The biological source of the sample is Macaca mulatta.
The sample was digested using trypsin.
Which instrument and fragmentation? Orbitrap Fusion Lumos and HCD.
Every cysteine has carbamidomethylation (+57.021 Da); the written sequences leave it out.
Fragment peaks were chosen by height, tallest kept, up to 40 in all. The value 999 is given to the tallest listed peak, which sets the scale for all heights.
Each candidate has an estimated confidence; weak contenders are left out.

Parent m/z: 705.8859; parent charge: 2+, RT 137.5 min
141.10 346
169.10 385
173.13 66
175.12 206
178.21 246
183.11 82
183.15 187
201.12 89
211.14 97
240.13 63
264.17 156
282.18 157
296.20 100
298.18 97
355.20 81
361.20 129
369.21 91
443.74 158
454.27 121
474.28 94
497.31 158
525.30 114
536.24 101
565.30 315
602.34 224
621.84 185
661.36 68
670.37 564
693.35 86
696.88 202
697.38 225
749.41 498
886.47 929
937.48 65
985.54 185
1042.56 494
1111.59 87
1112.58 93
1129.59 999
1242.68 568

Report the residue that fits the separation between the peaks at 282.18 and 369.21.
The spacing of 87.03 matches serine (S), whose residue mass is 87.03.

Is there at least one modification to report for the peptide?
Modifications to report: none.

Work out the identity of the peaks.
1129.59 -> y9; 886.47 -> y6; 1242.68 -> y10; 670.37 -> y11^2+; 749.41 -> y5; 1042.56 -> y8; 169.10 -> b2; 141.10 -> a2; 565.30 -> y9^2+; 697.38 -> parent-H2O^2+ M+1; 602.34 -> y4; 175.12 -> y1; 696.88 -> parent-H2O^2+; 183.15 -> internal PL-CO; 621.84 -> y10^2+; 985.54 -> y7; 497.31 -> a6; 443.74 -> y6^2+; 282.18 -> b3; 264.17 -> b3-H2O; 361.20 -> y2; 454.27 -> internal PLSGV; 525.30 -> b6; 298.18 -> internal PLS; 211.14 -> internal PL; 474.28 -> y3; 369.21 -> b4; 201.12 -> internal LS; 1111.59 -> y9-H2O; 183.11 -> internal LS-H2O; 355.20 -> internal PLSG; 661.36 -> y11-H2O^2+; 173.13 -> internal LS-CO; 937.48 -> b9

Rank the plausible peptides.
APLSGVHFQLWR
Confidence in the match: 99%

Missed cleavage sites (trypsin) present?
No site was missed.

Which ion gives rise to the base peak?
Ion: y9. m/z: 1129.59. Corresponds to the last 9 residues (SGVHFQLWR), charge 1+.